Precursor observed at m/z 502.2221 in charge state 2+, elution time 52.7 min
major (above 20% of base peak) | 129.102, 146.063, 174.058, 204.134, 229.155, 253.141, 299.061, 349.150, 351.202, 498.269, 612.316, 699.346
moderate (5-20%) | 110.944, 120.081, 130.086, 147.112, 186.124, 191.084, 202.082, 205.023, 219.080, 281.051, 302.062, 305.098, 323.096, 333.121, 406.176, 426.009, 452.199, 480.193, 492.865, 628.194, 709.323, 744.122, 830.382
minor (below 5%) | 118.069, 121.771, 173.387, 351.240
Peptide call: [+42.0106]-MMSNFFGK, 99%
Molecular formula: C45H66N10O12S2 | Bonds covered: 7 of 7 | From protein: DNA polymerase delta subunit 3 (POLD3, Q15054) | Species: Homo sapiens | Neutral mass: 1002.430 Da | Stretches of unproven order: none
Assigned peaks:
y6+	699.346
a1+	146.063
y2+	204.134
y3+	351.202
y4+	498.269
b1+	174.058
y5+	612.316
y1-H2O+	129.102
internal-SNF	349.150
y7+	830.382
imm F	120.081
internal-SN	202.082
y1+	147.112
y2-H2O+	186.124
internal-MSN	333.121
internal-MSNF	480.193
internal-MS	219.080
b2+	305.098
internal-MS-CO	191.084
y1-NH3+	130.086

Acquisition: Sample organism: Homo sapiens. Precursors were fragmented using HCD.